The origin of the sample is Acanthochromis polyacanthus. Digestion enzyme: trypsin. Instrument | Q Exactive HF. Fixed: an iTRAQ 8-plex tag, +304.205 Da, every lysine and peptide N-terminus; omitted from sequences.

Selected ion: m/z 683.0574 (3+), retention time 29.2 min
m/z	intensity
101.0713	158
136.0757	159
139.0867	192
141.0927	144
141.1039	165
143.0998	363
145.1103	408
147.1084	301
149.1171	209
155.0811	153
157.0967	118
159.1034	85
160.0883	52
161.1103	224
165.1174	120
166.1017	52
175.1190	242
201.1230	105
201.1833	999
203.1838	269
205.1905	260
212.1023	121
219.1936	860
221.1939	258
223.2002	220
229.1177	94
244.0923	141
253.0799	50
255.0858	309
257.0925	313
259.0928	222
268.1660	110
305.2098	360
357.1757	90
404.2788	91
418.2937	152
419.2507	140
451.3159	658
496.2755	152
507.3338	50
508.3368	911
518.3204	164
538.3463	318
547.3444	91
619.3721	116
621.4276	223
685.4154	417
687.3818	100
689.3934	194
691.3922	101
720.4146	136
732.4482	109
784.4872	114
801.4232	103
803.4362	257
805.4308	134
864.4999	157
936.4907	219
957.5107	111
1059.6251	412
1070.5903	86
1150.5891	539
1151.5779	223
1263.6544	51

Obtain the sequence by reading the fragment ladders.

Precursor at m/z 683.0574 and 3+, hence neutral mass 2046.150 Da.

y series, read from the C-terminus, beginning at water plus a proton (19.018):
y1 451.3159: +432.2981 = K(+304.21)
y2 538.3463: +87.0304 = S
y3 685.4154: +147.0691 = F
y4 784.4872: +99.0718 = V
Mass difference, last y ion to MH+: 1262.67 = a gap that this step does not resolve

The b series is read from the N-terminus and starts from a proton (1.007):
b1 419.2507: +418.2434 = N with the terminal +304.21
b2 518.3204: +99.0697 = V
b3 619.3721: +101.0517 = T
b4 720.4146: +101.0425 = T
b6 936.4907: +216.0761 = a gap that could be C + L/I, or D + T, or E + S
b8 1150.5891: +214.0984 = a gap that could be D + V
b9 1263.6544: +113.0653 = L/I

The steps fix NVTT[216.0761][214.0984]LVFSK, where a mass stands for residues that they leave open. Any L could be I.

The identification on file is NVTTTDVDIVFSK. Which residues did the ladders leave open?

Gap 216.0761 -> TD (216.075)
Gap 214.0984 -> VD (214.095)
The whole peptide comes to 2046.146 Da, against 2046.150 measured.

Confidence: very high
Fragment annotation: 451.3159 [y(1)]; 1150.5891 [b(8)]; 685.4154 [y(3)]; 305.2098 [cleaved tag]; 538.3463 [y(2)]; 936.4907 [b(6)]; 518.3204 [b(2)]; 419.2507 [b(1)]; 720.4146 [b(4)]; 619.3721 [b(3)]; 784.4872 [y(4)]; 1263.6544 [b(9)]